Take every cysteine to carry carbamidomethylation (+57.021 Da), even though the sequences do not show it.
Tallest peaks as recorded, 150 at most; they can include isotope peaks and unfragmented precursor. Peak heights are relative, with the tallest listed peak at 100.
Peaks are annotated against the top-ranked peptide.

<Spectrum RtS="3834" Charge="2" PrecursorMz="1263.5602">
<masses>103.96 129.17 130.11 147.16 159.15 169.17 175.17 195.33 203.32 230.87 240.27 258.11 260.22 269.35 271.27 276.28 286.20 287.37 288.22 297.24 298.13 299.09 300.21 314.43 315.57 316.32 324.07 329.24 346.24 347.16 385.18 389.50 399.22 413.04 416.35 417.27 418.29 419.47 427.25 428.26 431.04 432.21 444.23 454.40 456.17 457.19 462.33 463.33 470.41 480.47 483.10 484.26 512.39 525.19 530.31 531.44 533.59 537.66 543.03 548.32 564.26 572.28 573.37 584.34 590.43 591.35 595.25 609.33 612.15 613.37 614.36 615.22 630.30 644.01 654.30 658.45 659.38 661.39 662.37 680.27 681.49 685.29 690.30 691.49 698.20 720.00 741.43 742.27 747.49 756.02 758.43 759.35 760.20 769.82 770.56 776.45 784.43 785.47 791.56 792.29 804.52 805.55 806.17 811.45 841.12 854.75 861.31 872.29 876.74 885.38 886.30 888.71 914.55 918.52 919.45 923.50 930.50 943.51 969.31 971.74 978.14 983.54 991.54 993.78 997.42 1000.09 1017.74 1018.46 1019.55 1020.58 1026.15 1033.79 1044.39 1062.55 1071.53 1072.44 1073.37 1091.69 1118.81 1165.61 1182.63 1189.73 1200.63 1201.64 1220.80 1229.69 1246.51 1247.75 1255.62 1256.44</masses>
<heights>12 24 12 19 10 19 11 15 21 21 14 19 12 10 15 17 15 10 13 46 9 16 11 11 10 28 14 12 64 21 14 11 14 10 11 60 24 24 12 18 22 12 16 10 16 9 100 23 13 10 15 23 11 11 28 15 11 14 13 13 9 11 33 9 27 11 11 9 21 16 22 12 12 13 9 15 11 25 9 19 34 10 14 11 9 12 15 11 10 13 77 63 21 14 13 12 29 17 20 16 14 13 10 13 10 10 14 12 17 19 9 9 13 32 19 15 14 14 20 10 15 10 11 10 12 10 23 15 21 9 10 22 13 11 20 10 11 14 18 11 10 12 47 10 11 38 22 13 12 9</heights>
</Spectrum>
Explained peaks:
147.16 → y1 +K
276.28 → y2 +E
462.33 → y3 +W
590.43 → y4 +Q
661.39 → y5 +A
758.43 → y6 +P
918.52 → y7 +C
346.24 → b3 +MVD
417.27 → b4 +A
530.31 → b5 +L
658.45 → b6 +Q
1071.53 → b9 +FHE
1200.63 → b10 +E
129.17 → y1-H2O
573.37 → y4-NH3
741.43 → y6-NH3
399.22 → b4-H2O
512.39 → b5-H2O
1182.63 → b10-H2O
914.55 → a8
159.15 → imm(W)
418.29 → b4 isotope
463.33 → y3 isotope
591.35 → y4 isotope
662.37 → y5 isotope
919.45 → y7 isotope
1072.44 → b9 isotope
1201.64 → b10 isotope
Potential peptides: {"MVDALQFHEEHGDVCPAQWEK": "high"}
PTMs: only the fixed ones
Monoisotopic mass: 2525.1104 Da
Precursor mass error: -1.8 ppm
Backbone bonds with an ion: 13 of 20
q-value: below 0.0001
Neutral mass: 2525.106 Da

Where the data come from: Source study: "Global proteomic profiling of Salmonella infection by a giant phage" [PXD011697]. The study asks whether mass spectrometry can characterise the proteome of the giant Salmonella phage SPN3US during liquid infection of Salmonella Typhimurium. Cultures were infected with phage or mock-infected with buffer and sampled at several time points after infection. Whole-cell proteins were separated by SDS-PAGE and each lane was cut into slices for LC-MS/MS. Recorded for this sample: organism: Salmonella enterica serovar Typhimurium; material: cells; medium: M9CA medium with glucose. Enzymatic digestion was performed using trypsin. Spectrometer: Orbitrap Fusion Lumos. Fragments were measured at unit resolution, so match them within 0.5 m/z.